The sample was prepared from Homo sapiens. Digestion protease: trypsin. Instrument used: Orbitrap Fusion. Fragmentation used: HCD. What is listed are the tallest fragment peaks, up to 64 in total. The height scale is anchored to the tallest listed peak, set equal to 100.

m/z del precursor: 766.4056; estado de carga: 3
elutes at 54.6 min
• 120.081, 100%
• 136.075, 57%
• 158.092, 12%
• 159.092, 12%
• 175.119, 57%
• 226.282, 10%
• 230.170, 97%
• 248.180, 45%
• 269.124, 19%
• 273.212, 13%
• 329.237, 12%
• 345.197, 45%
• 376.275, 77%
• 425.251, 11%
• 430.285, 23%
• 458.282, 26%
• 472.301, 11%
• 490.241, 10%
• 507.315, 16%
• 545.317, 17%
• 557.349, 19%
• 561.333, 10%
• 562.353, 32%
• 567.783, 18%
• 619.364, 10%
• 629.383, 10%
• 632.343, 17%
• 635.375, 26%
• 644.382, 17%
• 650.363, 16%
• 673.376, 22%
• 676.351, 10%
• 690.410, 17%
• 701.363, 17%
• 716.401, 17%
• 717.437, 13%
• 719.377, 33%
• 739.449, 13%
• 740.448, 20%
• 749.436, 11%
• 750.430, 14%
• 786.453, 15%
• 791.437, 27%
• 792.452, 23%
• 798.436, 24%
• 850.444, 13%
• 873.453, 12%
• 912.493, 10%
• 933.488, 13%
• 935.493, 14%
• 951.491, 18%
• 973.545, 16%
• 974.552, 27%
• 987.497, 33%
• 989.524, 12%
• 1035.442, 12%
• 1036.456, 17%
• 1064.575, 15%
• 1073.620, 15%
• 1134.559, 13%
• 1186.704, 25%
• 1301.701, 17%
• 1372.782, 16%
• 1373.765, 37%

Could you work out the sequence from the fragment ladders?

The precursor m/z of 766.4056 at charge 3+ translates to a neutral mass of 2296.195 Da.

With water plus a proton (19.018) as the starting point, the y ladder from the C-terminus reads:
y1 376.275: +357.257 = K(+229.16)
y2 562.353: +186.078 = W
y3 690.410: +128.057 = Q
y4 850.444: +160.034 = C(+57.02)
y5 951.491: +101.047 = T
y6 1064.575: +113.084 = L/I
Gap between the last y ion and the whole peptide (MH+): 1232.63 = unidentified residues

b-ion ladder, read starting at the N-terminus, from a single proton (1.007):
b1 345.197: +344.190 = D with the terminal +229.16
b3 545.317: +200.120 = a mass that would fit L/I + S, or T + V
b4 632.343: +87.026 = S
b5 719.377: +87.034 = S
b7 873.453: +154.076 = a mass that would fit G + P
b8 987.497: +114.044 = N
b9 1134.559: +147.062 = F

The complement of y 1064.575 lies 99.08 from b 1134.559: V

Partial sequence: (+229.16)-D(200.120 Da)SS(154.076 Da)NFVLTC(+57.02)QWK(+229.16). L = Leu or Ile.

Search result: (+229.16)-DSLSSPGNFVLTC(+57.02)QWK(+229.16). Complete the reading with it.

SL weighs 200.116, for the gap of 200.120.
PG weighs 154.074, for the gap of 154.076.
The peptide's calculated mass is 2296.193 Da.

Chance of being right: 0.99
Matched peaks: y1 376.28 | y2 562.35 | y3 690.41 | y4 850.44 | y5 951.49 | y6 1064.58 | y14(2+) 933.49 | b1 345.20 | b3 545.32 | b4 632.34 | b5 719.38 | b7 873.45 | b8 987.50 | b9 1134.56 | y3-NH3 673.38 | b5-H2O 701.36 | PGN internal 269.12 | immonium F 120.08 | immonium W 159.09 | cleaved tag 230.17